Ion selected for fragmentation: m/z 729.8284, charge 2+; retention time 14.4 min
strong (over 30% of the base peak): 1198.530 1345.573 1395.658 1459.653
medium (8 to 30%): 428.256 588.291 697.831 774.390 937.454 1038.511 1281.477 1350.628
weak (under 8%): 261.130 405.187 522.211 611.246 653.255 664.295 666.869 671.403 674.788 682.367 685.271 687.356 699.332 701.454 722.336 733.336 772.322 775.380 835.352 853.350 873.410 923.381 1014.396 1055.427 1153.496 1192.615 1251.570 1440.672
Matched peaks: y11 1345.573; y10 1198.530; y7 774.390; y8 937.454; y9 1038.511; prec-CH4SO++ 697.831; y5 588.291; y4 428.256; y6 687.356; b4 522.211; b2 261.130; b5 685.271
Possible identities:
1. IM(ox)C(cam)TYSVC(cam)PSPK (prob. 0.99)
Modifications: oxidation on M2, carbamidomethylation on C3 and carbamidomethylation on C8
Formula: C61H99N15O20S3
Error: +4.8 ppm
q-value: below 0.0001
Stretches of unproven order: P9-K12

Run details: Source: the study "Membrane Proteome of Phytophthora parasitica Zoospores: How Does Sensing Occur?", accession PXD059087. The sample comes from Phytophthora nicotianae. Recorded for this sample: material: zoospore flagella membrane fraction; time: zoospore stage; medium: V8 liquid medium, then 2% water agar for 7 days, zoospores released in water; extract: membrane-enriched (Mem-PER), SDS-PAGE gel band in-gel tryptic digest. Protease used: trypsin. Measured on timsTOF Pro.